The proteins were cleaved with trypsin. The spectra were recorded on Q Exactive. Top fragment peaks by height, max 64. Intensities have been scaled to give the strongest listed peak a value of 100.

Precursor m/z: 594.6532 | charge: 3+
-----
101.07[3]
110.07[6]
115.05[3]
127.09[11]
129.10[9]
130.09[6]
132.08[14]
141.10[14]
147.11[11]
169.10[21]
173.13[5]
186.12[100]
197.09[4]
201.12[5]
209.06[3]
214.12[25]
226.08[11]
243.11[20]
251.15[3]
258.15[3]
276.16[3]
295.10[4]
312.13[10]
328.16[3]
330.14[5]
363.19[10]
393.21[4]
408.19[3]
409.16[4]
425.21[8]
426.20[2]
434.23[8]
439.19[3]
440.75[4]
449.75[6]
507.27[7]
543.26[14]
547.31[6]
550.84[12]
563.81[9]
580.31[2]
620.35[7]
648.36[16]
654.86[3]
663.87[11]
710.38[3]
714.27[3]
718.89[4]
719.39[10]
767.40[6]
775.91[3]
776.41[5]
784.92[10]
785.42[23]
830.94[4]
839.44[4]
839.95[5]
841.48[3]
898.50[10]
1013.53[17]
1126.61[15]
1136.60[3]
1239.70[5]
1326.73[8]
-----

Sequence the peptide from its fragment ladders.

Neutral precursor mass: 1780.938 Da, from m/z 594.6532 at charge 3+.

Stepping through the y ions from the C-terminus, beginning from water plus a proton (19.018):
y1 147.11: +128.09 = K
y2 276.16: +129.05 = E
y3 363.19: +87.03 = S
y4 434.23: +71.04 = A
y5 547.31: +113.08 = L/I
y6 648.36: +101.05 = T
y7 785.42: +137.06 = H
y8 898.50: +113.08 = L/I
y9 1013.53: +115.03 = D
y10 1126.61: +113.08 = L/I
y11 1239.70: +113.09 = L/I
y12 1326.73: +87.03 = S
Between the last y ion and the whole peptide (MH+): 455.22 = a gap, left open

With a proton (1.007) as the starting point, the b ladder from the N-terminus reads:
b2 214.12: +213.11 = a gap that could be G + R, or N + V
b3 328.16: +114.04 = N
b5 543.26: +215.10 = a gap that could be N + T, or Q + S

Between the cleavages of b 328.16 and y 1326.73, by the precursor mass: 128.06 = Q

Putting the steps together: [213.11]NQSLLDLHTLASEK. This is not a full sequence. L is written for L/I.

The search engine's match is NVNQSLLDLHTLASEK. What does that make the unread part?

- NV: calculated 213.111, observed 213.11
Peptide mass: 1780.932 Da (calculated).

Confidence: 99%
Fragment assignments: {"147.11": "y1", "276.16": "y2", "363.19": "y3", "434.23": "y4", "547.31": "y5", "648.36": "y6", "785.42": "y7", "393.21": "y7++", "898.50": "y8", "449.75": "y8++", "1013.53": "y9", "507.27": "y9++", "1126.61": "y10", "563.81": "y10++", "1239.70": "y11", "620.35": "y11++", "1326.73": "y12", "663.87": "y12++", "784.92": "y14++", "214.12": "b2", "328.16": "b3", "543.26": "b5", "710.38": "b13++", "129.10": "y1-H2O", "130.09": "y1-NH3", "258.15": "y2-H2O", "767.40": "y7-H2O", "440.75": "y8-H2O++", "654.86": "y12-H2O++", "718.89": "y13-H2O++", "719.39": "y13-NH3++", "775.91": "y14-H2O++", "776.41": "y14-NH3++", "197.09": "b2-NH3", "439.19": "b4-NH3", "186.12": "a2", "173.13": "SL-CO internal", "201.12": "SL internal", "243.11": "NQ internal", "251.15": "LH internal", "312.13": "NQS-H2O internal", "330.14": "NQS internal", "101.07": "immonium Q", "110.07": "immonium H"}